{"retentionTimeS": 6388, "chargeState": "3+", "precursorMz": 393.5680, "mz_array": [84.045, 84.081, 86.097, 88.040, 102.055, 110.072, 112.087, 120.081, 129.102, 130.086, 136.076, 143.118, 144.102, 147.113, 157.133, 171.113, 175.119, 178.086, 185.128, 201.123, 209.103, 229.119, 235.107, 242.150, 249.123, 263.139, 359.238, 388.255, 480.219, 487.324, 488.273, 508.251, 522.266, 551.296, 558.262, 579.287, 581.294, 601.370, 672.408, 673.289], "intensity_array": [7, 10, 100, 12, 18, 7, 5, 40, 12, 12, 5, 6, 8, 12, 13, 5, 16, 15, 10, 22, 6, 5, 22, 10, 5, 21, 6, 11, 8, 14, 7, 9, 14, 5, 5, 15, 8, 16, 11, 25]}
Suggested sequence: AHVGDVIVAAVK
How sure: 99%
Alternatives: nothing close
Calculated mass: 1177.6819 Da; Precursor mass error: +0.2 ppm; Bond coverage: 6 of 11; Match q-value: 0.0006; Measured neutral mass: 1177.682 Da; Specificity: one end was not made by the enzyme
Fragment ions: 147.113 -> y1, 388.255 -> y4, 487.324 -> y5, 209.103 -> b2, 480.219 -> b5, 579.287 -> b6, 129.102 -> y1-H2O, 130.086 -> y1-NH3, 551.296 -> a6, 242.150 -> internal-VAA, 84.081 -> immonium K-NH3, 86.097 -> immonium L/I, 88.040 -> immonium D, 110.072 -> immonium H

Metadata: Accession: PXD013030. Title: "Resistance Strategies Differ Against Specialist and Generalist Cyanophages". Sample conditions: organism: Synechococcus; treatment: cyanophage infection. The peptides come from proteins digested with trypsin. Mass spectrometer: Q Exactive. Fragmentation method: HCD.